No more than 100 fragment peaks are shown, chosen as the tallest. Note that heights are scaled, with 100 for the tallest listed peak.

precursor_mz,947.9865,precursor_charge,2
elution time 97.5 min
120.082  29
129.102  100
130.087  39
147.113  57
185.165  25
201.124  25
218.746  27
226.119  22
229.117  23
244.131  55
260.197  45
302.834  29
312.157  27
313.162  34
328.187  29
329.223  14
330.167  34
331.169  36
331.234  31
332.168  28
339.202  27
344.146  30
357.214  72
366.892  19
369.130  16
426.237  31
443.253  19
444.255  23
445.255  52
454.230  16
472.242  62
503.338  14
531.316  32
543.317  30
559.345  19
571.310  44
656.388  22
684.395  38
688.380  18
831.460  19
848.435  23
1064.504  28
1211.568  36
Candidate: KDIDVLFTDSTEAEAIK
Chance of being right: 98%
Other contenders: nothing close
PTMs: none
Formula: C83H135N19O31
Theoretical neutral mass: 1893.9571 Da
Precursor mass error: +0.7 ppm
Backbone bonds with an ion: 11 of 16
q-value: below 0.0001
From protein: UDP-glucose 6-dehydrogenase (ugd, B4F145)
Location: 181-197
Taxon: Proteus mirabilis
Neutral mass: 1893.958 Da
Ions assigned:
y1 147.113
y2 260.197
y3 331.234
y5 531.316
y8 848.435
y10 1064.504
y11 1211.568
b2 244.131
b3 357.214
b4 472.242
b5 571.310
b6 684.395
b7 831.460
y1-H2O 129.102
y1-NH3 130.087
y4-NH3 443.253
b2-H2O 226.119
b3-H2O 339.202
b4-H2O 454.230
a3 329.223
a5 543.317
internal-DI-CO 201.124
internal-DI 229.117
internal-IDV 328.187
internal-DID 344.146
imm. F 120.082

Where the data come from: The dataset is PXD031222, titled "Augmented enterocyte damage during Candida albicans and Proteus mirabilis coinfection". Species listed for the study: Candida albicans and Proteus mirabilis HI4320. Recorded for this sample: strain: HI4320; medium: KBM cell culture medium; treatment: none (unconditioned medium); time: 5 h. Protease used: trypsin. Run on Q Exactive HF.